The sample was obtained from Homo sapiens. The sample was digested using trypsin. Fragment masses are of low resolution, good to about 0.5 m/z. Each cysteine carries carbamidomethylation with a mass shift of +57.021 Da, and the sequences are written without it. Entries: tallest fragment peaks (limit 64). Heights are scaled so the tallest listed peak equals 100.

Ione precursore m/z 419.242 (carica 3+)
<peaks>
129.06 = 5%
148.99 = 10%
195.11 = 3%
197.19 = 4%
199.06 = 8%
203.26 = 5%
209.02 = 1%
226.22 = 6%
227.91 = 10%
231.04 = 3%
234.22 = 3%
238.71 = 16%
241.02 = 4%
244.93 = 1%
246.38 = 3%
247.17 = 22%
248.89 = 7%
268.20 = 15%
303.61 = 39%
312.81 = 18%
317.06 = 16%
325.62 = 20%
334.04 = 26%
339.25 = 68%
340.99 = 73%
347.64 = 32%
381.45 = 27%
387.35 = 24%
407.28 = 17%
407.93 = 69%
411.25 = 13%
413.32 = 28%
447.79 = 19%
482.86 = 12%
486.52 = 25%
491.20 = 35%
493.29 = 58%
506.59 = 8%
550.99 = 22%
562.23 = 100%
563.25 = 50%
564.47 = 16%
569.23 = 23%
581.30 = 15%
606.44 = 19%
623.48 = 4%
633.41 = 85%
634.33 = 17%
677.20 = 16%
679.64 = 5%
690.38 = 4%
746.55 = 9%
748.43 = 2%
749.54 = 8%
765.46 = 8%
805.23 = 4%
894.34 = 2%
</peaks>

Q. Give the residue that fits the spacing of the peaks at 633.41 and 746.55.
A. Gap of 113.14 observed, consistent with residue mass 113.08 for leucine or isoleucine (L/I).

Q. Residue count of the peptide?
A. Its length is 11 residues.

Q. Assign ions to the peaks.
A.
- y2 +SK, 234.22
- y4 +EQ, 491.20
- y4^2+, 246.38
- y5 +A, 562.23
- y6 +A, 633.41
- y6^2+, 317.06
- y7 +I, 746.55
- y9^2+ +PQ, 486.52
- b5, 623.48
- b6^2+ +A, 347.64
- b7 +A, 765.46
- b8 +E, 894.34
- b8^2+, 447.79
- y1-H2O, 129.06
- b2-NH3, 268.20
- b4-NH3, 493.29
- b7-NH3, 748.43
- precursor-H2O^3+, 413.32
- y6 13C, 634.33

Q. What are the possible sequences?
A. KRPQIAAEQSK
Match confidence: 0.99
Lower-ranked matches: none

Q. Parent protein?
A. Synaptotagmin-like protein 2 (SYTL2, Q9HCH5), residues 79 to 89.

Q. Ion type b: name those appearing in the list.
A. b5, b6, b7 and b8.

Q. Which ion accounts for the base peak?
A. m/z 562.23 is labelled y5, which refers to the last 5 residues (AEQSK), charge 1+.